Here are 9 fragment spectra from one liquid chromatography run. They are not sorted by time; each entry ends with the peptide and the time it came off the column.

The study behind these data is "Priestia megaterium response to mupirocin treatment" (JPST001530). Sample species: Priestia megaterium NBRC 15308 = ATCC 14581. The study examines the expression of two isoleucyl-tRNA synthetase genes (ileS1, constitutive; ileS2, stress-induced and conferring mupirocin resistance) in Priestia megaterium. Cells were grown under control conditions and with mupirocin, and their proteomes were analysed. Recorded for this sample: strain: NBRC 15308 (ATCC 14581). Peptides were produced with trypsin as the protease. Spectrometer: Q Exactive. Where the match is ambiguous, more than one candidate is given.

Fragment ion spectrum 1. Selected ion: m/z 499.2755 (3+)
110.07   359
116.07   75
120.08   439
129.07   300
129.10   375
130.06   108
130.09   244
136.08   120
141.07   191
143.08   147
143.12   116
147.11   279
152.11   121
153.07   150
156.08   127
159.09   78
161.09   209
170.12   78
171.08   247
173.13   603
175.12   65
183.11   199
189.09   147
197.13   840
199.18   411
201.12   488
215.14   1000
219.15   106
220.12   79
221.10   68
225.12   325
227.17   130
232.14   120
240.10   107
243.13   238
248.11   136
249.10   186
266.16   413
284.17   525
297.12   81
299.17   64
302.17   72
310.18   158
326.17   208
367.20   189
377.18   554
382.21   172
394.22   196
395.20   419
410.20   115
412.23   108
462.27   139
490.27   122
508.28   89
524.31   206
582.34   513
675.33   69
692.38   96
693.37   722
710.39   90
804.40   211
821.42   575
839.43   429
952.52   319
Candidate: ELTSLIEQGIQHK
Estimated probability: 99%
Peak labels:
immonium H: 110.07
y(1)-18: 129.10
y(1)-17: 130.09
y(1): 147.11
a(2): 215.14
b(2)-18: 225.12
b(2): 243.13
y(2)-18: 266.16
internal-QGI: 299.17
internal-LTS: 302.17
b(3)-18: 326.17
y(3)-18: 394.22
y(3): 412.23
y(5): 582.34
y(6)-17: 693.37
y(6): 710.39
y(7)-18: 821.42
y(7): 839.43
y(8): 952.52
Recorded at 60.2 min

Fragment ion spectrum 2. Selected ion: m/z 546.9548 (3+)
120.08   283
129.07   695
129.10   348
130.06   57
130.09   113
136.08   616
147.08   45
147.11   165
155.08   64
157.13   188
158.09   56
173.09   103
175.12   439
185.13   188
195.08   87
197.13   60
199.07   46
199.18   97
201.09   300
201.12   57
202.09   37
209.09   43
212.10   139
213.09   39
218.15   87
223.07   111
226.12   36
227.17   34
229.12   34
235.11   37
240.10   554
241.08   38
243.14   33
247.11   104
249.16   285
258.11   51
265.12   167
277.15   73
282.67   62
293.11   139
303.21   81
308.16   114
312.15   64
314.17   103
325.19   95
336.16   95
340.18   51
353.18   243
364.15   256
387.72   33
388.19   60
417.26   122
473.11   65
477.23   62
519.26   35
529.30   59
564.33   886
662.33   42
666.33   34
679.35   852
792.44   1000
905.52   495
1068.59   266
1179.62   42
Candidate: EQLAEYLLDFNKR
Estimated probability: 99%
Peak labels:
immonium F: 120.08
immonium Y: 136.08
internal-LA-28: 157.13
y(1)-17: 158.09
internal-AE-28: 173.09
y(1): 175.12
internal-LA: 185.13
internal-LL-28: 199.18
internal-AE: 201.09
internal-LD-28: 201.12
internal-LL: 227.17
internal-LD: 229.12
b(2)-18: 240.10
b(2)-17: 241.08
internal-YL-28: 249.16
b(2): 258.11
internal-EY-28: 265.12
internal-YL: 277.15
y(4)(2+): 282.67
internal-EY: 293.11
y(2): 303.21
internal-LAE: 314.17
y(5)(2+): 340.18
b(3)-18: 353.18
internal-AEY: 364.15
y(6)-18(2+): 387.72
y(3): 417.26
internal-LAEY: 477.23
y(4): 564.33
y(5)-17: 662.33
y(5): 679.35
y(6): 792.44
y(7): 905.52
y(8): 1068.59
y(9)-18: 1179.62
Recorded at 89.7 min

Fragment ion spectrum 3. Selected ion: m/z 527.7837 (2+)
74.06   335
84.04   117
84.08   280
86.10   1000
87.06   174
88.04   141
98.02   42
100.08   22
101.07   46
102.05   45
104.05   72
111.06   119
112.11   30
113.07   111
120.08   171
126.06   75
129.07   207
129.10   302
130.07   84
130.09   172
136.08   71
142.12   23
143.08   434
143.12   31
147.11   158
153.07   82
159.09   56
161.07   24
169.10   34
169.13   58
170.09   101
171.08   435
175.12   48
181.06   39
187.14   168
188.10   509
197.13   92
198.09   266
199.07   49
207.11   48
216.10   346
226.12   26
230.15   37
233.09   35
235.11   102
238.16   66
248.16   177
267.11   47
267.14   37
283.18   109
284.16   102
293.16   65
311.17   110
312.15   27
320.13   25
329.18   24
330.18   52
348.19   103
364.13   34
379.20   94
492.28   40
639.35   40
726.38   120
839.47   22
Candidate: NTISFLMTK
Estimated probability: 99%
Peak labels:
immonium T: 74.06
immonium K-17: 84.08
immonium L/I: 86.10
a(1): 87.06
immonium M: 104.05
immonium F: 120.08
y(1)-18: 129.10
y(1)-17: 130.09
y(1): 147.11
a(2): 188.10
b(2)-18: 198.09
b(2)-17: 199.07
internal-SF-28: 207.11
b(2): 216.10
y(2)-18: 230.15
internal-MT: 233.09
internal-SF: 235.11
y(2): 248.16
b(3)-18: 311.17
b(3)-17: 312.15
b(3): 329.18
internal-ISF-18: 330.18
internal-ISF: 348.19
y(3): 379.20
y(4): 492.28
y(5): 639.35
y(6): 726.38
y(7): 839.47
Recorded at 64.5 min

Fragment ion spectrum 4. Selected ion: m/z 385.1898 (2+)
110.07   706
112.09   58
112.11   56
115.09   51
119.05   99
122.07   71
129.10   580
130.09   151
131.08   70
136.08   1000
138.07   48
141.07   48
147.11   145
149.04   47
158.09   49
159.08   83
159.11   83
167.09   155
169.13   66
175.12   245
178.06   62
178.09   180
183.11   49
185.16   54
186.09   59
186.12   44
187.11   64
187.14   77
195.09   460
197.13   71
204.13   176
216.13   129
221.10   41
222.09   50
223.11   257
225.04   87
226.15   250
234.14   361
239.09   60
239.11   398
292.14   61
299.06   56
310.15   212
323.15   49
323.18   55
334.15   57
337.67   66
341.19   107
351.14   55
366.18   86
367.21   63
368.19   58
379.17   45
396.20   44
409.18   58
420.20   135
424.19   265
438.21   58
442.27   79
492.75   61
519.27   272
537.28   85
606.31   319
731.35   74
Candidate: YSVGESK
Estimated probability: 98%
Peak labels:
y(1)-18: 129.10
y(1)-17: 130.09
immonium Y: 136.08
y(1): 147.11
y(2)-18: 216.13
a(2): 223.11
y(2): 234.14
y(4): 420.20
y(5): 519.27
y(6): 606.31
Recorded at 14.6 min

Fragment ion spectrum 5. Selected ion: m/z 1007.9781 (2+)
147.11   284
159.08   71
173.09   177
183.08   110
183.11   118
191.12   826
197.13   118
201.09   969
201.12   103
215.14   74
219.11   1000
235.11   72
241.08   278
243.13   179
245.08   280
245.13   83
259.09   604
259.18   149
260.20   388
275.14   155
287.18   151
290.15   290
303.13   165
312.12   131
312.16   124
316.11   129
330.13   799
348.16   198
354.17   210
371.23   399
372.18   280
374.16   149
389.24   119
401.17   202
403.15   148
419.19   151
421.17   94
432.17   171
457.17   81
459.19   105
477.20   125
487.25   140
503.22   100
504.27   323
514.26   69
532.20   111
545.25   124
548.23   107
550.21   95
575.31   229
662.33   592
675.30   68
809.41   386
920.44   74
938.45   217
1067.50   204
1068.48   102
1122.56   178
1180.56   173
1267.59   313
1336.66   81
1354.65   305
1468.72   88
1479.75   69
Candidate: AFAEEISSLEEFSADEIK
Estimated probability: 99%
Peak labels:
y(1): 147.11
internal-SA: 159.08
internal-AE-28: 173.09
internal-AE-18: 183.08
internal-IS-18: 183.11
a(2): 191.12
internal-AE: 201.09
internal-IS: 201.12
internal-EI-28: 215.14
b(2): 219.11
internal-FS: 235.11
internal-EE-18: 241.08
internal-EI: 243.13
internal-DE: 245.08
internal-EE: 259.09
y(2): 260.20
b(3): 290.15
internal-AEE-18: 312.12
internal-ADE: 316.11
internal-AEE: 330.13
internal-FAE: 348.16
internal-EEI-18: 354.17
y(3)-18: 371.23
internal-EEI: 372.18
y(3): 389.24
internal-SADE: 403.15
b(4): 419.19
internal-FSAD: 421.17
internal-FAEE: 477.20
y(4): 504.27
b(5): 548.23
y(5): 575.31
y(6): 662.33
y(7): 809.41
y(8)-18: 920.44
y(8): 938.45
y(9): 1067.50
y(10): 1180.56
y(11): 1267.59
y(12): 1354.65
Recorded at 100.4 min

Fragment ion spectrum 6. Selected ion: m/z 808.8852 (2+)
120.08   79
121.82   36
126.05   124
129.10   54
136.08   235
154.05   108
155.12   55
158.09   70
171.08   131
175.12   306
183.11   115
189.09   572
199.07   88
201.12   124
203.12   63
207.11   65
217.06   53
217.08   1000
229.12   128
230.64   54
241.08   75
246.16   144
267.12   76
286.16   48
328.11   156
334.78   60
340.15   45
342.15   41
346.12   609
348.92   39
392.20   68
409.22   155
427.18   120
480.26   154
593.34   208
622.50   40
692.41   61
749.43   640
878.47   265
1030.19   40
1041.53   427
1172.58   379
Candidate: SEEVMYEGVLAYAR
Estimated probability: 99%
Peak labels:
immonium Y: 136.08
y(1)-17: 158.09
y(1): 175.12
a(2): 189.09
b(2)-18: 199.07
internal-EV-28: 201.12
b(2): 217.08
internal-EV: 229.12
y(2): 246.16
b(3)-18: 328.11
b(3): 346.12
y(3)-17: 392.20
y(3): 409.22
b(4)-18: 427.18
y(4): 480.26
y(5): 593.34
y(6): 692.41
y(7): 749.43
y(8): 878.47
y(9): 1041.53
y(10): 1172.58
Recorded at 84.2 min

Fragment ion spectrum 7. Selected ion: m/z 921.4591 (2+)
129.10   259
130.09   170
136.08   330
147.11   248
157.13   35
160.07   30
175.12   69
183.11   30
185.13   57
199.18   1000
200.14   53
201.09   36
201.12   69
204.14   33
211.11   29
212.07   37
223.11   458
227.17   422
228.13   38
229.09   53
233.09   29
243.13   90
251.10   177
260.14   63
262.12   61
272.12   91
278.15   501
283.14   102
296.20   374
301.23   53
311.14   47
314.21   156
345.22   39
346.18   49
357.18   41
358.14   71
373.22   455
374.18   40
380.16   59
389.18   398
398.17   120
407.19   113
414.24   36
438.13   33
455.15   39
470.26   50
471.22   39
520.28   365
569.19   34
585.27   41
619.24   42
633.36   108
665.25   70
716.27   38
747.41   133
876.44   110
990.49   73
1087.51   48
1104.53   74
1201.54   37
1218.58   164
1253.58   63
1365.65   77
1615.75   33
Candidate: IISYFNNNENILEMK
Estimated probability: 99%
Peak labels:
y(1)-18: 129.10
y(1)-17: 130.09
immonium Y: 136.08
y(1): 147.11
internal-IS-18: 183.11
a(2): 199.18
internal-NI-28: 200.14
internal-IS: 201.12
internal-SY-28: 223.11
b(2): 227.17
internal-NI: 228.13
internal-NN: 229.09
internal-SY-18: 233.09
internal-LE: 243.13
internal-SY: 251.10
y(2)-18: 260.14
internal-FN: 262.12
y(2): 278.15
internal-YF-28: 283.14
b(3)-18: 296.20
internal-YF: 311.14
b(3): 314.21
internal-ENI: 357.18
internal-NNE: 358.14
internal-LEM: 374.18
internal-SYF-18: 380.16
y(3)-18: 389.18
internal-SYF: 398.17
y(3): 407.19
internal-ENIL: 470.26
internal-NENI: 471.22
y(4): 520.28
y(5): 633.36
y(6): 747.41
y(7): 876.44
y(8): 990.49
y(9)-17: 1087.51
y(9): 1104.53
y(10)-17: 1201.54
y(10): 1218.58
y(11): 1365.65
y(13): 1615.75
Recorded at 90.8 min

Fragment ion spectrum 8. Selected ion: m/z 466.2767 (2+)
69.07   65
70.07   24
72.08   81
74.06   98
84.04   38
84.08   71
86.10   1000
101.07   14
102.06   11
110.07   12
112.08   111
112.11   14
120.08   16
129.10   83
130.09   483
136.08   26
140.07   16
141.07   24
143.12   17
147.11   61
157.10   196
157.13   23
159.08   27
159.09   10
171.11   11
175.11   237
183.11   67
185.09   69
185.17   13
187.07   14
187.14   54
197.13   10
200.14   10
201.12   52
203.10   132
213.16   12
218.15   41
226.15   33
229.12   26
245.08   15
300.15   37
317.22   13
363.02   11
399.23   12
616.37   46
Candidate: TTIGELVAK
Estimated probability: 99%
Peak labels:
immonium V: 72.08
a(1): 74.06
immonium E-18: 84.04
immonium K-17: 84.08
immonium L/I: 86.10
immonium E: 102.06
y(1)-18: 129.10
y(1)-17: 130.09
internal-IG-28: 143.12
y(1): 147.11
internal-GE-28: 159.08
internal-IG: 171.11
a(2): 175.11
b(2)-18: 185.09
internal-LV-28: 185.17
internal-GE: 187.07
y(2)-18: 200.14
y(2)-17: 201.12
b(2): 203.10
internal-LV: 213.16
y(2): 218.15
internal-IGE: 300.15
y(3): 317.22
internal-GELV: 399.23
y(6): 616.37
Recorded at 39.9 min

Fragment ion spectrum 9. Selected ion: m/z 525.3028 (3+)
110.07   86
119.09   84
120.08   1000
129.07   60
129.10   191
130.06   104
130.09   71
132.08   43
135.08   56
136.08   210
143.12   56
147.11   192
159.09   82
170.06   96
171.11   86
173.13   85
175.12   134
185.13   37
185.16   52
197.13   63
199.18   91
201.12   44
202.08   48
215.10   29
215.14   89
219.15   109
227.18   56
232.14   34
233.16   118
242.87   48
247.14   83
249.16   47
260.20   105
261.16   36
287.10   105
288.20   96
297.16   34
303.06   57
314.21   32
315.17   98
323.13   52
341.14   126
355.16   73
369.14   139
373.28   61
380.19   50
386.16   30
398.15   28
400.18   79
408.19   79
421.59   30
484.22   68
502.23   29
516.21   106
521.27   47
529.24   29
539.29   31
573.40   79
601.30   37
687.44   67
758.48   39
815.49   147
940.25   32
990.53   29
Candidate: IGNDVFIGANSLILK
Estimated probability: 99%
Peak labels:
immonium F: 120.08
y(1)-18: 129.10
y(1)-17: 130.09
a(2): 143.12
y(1): 147.11
b(2): 171.11
y(2): 260.20
internal-GND: 287.10
internal-NSL-18: 297.16
internal-SLI: 314.21
internal-NSL: 315.17
y(3): 373.28
b(4): 400.18
y(5): 573.40
y(6): 687.44
y(7): 758.48
y(8): 815.49
Recorded at 95.3 min